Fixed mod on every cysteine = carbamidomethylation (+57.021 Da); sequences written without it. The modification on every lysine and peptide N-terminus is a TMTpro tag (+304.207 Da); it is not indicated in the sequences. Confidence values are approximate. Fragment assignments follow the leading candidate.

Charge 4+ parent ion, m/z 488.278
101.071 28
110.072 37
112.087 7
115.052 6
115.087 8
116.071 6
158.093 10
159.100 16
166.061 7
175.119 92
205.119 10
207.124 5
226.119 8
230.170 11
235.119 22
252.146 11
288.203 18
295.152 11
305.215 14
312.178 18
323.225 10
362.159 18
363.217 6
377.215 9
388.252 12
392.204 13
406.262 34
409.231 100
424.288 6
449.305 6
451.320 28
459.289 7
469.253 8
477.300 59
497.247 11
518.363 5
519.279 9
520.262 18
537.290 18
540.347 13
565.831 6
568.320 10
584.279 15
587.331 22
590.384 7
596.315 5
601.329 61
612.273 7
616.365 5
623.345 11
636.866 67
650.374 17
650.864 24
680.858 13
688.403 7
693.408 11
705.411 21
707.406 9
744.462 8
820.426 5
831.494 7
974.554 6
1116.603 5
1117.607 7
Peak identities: 101.071: imm. Q | 110.072: imm. H | 112.087: imm. R-NH3 | 158.093: y1-NH3 | 175.119: y1 | 205.119: y3²⁺ | 207.124: int(PH-CO) | 226.119: int(PQ) | 235.119: int(PH) | 295.152: y2-NH3 | 305.215: whole tag | 312.178: y2 | 392.204: y3-NH3 | 406.262: b1 | 409.231: y3 | 449.305: a2 | 459.289: b2-H2O | 477.300: b2 | 497.247: int(DRPQ) | 519.279: y4-H2O | 520.262: y4-NH3 | 537.290: y4 | 565.831: y9²⁺ | 590.384: b3 | 601.329: b8²⁺ | 623.345: y10²⁺ | 650.374: y5 | 650.864: b9²⁺ | 680.858: y11²⁺ | 705.411: b4 | 707.406: b10²⁺ | 974.554: y8
Proposed sequence: TALDDRPQVLQPHR (almost certain, 99%)
PTMs: only the fixed ones; Calculated monoisotopic mass: 1949.0767 Da; Bond coverage: 12 of 13; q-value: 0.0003; Organism: Homo sapiens; Measured neutral mass: 1949.083 Da

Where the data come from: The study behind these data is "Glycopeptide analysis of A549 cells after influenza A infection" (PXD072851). Host proteins cross-linked to influenza A haemagglutinin were knocked down by siRNA in A549 cells, and the effect on the host proteome and on haemagglutinin glycosylation after infection was measured. Full proteome and glycopeptide-enriched samples were TMT-labelled, pooled and pre-fractionated before LC-MS/MS; these runs are full-proteome fractions of one TMT set. Experimental condition: organism: Homo sapiens; influenza A virus; strain: A549; material: cells; fraction: F13. Protease: trypsin. Precursors were fragmented using HCD.